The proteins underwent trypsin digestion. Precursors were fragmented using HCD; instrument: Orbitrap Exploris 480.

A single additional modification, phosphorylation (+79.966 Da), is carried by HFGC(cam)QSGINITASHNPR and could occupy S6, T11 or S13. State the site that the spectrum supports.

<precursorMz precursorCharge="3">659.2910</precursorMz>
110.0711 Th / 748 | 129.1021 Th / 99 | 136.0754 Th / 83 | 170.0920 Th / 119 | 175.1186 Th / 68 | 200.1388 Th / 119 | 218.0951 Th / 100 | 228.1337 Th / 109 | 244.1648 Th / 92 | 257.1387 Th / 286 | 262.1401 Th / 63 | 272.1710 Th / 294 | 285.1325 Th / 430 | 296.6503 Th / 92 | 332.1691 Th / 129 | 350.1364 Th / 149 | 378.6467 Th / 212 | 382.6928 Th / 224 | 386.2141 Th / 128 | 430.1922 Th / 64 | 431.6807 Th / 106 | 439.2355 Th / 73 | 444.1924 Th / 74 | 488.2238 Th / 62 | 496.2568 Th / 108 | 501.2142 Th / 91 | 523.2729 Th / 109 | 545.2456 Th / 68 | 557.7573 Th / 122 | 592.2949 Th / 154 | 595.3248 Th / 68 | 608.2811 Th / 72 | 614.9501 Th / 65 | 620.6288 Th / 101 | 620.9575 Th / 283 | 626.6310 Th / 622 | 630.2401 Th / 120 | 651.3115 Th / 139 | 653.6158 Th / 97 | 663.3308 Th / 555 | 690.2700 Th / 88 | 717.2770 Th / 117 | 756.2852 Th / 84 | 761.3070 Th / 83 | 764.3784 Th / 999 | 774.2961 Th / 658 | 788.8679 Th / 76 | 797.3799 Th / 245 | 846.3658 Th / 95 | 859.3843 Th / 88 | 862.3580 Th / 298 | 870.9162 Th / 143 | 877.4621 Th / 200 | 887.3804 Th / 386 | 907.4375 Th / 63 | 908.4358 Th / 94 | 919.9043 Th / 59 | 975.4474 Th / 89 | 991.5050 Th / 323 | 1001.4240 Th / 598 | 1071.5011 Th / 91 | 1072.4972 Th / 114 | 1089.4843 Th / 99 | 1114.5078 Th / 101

Ion(s) b11^2 at 608.2811, y5 at 690.2700 and y6 at 761.3070: match for S13, no match for T11. Ion(s) b7 at 774.2961, b8 at 887.3804 and b9 at 1001.4240: match for S13, no match for S6. S13 is the site: HFGC(cam)QSGINITAS(ph)HNPR.

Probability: 99%
Ions assigned:
- 110.0711: H immonium
- 175.1186: y1
- 200.1388: internal IN-CO
- 228.1337: internal IN
- 257.1387: a2
- 262.1401: y4^2
- 272.1710: y2
- 285.1325: b2
- 296.6503: y5-H3PO4^2
- 332.1691: y6-H3PO4^2
- 350.1364: b6-H2O^2
- 378.6467: b7-H2O^2
- 382.6928: y7-H3PO4^2
- 386.2141: y3
- 431.6807: y7^2
- 439.2355: y8-H3PO4^2
- 444.1924: b8^2
- 488.2238: y8^2
- 496.2568: y9-H3PO4^2
- 501.2142: b9^2
- 523.2729: y4
- 545.2456: y9^2
- 557.7573: b10^2
- 592.2949: y5-H3PO4
- 608.2811: b11^2
- 626.6310: precursor-H3PO4^3
- 630.2401: b5
- 653.6158: precursor-NH3^3
- 663.3308: y6-H3PO4
- 690.2700: y5
- 717.2770: b6
- 756.2852: b7-H2O
- 761.3070: y6
- 764.3784: y7-H3PO4
- 774.2961: b7
- 797.3799: y15-H3PO4^2
- 846.3658: y15^2
- 859.3843: a8
- 862.3580: y7
- 870.9162: y16-H3PO4^2
- 877.4621: y8-H3PO4
- 887.3804: b8
- 919.9043: y16^2
- 975.4474: y8
- 991.5050: y9-H3PO4
- 1001.4240: b9
- 1089.4843: y9
- 1114.5078: b10